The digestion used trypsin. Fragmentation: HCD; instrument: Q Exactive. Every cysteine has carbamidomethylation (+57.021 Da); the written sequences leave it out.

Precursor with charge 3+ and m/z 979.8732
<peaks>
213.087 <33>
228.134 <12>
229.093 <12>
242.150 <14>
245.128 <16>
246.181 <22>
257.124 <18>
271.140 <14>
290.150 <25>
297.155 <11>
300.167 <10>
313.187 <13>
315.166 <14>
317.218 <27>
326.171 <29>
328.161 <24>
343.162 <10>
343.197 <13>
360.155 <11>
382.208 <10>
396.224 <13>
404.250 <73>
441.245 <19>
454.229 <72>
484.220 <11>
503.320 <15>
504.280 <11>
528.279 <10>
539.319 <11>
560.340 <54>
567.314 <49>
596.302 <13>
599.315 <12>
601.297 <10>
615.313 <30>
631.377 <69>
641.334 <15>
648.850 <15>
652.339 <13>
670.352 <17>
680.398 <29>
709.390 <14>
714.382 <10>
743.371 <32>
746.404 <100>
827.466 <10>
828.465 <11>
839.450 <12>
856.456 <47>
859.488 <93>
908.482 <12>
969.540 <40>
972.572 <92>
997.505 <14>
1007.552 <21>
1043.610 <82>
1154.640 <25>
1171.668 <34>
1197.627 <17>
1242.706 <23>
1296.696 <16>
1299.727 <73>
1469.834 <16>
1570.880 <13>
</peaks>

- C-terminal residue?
  Lysine, written K.

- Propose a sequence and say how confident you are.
  AAFPDLQIIGGNVATGLGAQALIDAGVSAVK 99%

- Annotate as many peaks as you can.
  246.18 -> y2, 317.22 -> y3, 404.25 -> y4, 503.32 -> y5, 560.34 -> y6, 631.38 -> y7, 746.40 -> y8, 859.49 -> y9, 972.57 -> y10, 1043.61 -> y11, 1171.67 -> y12, 1242.71 -> y13, 1299.73 -> y14, 1469.83 -> y16, 1570.88 -> y17, 290.15 -> b3, 615.31 -> b6, 743.37 -> b7, 856.46 -> b8, 969.54 -> b9, 1197.63 -> b12, 1296.70 -> b13, 1154.64 -> y12-NH3, 484.22 -> b5-H2O, 828.47 -> a8, 213.09 -> internal PD, 228.13 -> internal IGG, 229.09 -> internal GGN, 242.15 -> internal LQ, 245.13 -> internal FP, 257.12 -> internal GAQ, 271.14 -> internal GNV, 313.19 -> internal QAL, 315.17 -> internal AGVS, 326.17 -> internal PDL, 328.16 -> internal GGNV, 343.16 -> internal DAGV, 343.20 -> internal ATGL, 360.16 -> internal FPD, 454.23 -> internal PDLQ, 567.31 -> internal PDLQI, 680.40 -> internal PDLQII

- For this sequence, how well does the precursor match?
  Referenced to the computed m/z of 979.8730, the error is +0.2 ppm.

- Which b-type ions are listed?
  b3, b6, b7, b8, b9, b12 and b13.

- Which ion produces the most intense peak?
  What appears at m/z 746.404 is y8, namely the last 8 residues (DAGVSAVK), charge 1+.

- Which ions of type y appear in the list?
  y2, y3, y4, y5, y6, y7, y8, y9, y10, y11, y12, y13, y14, y16 and y17.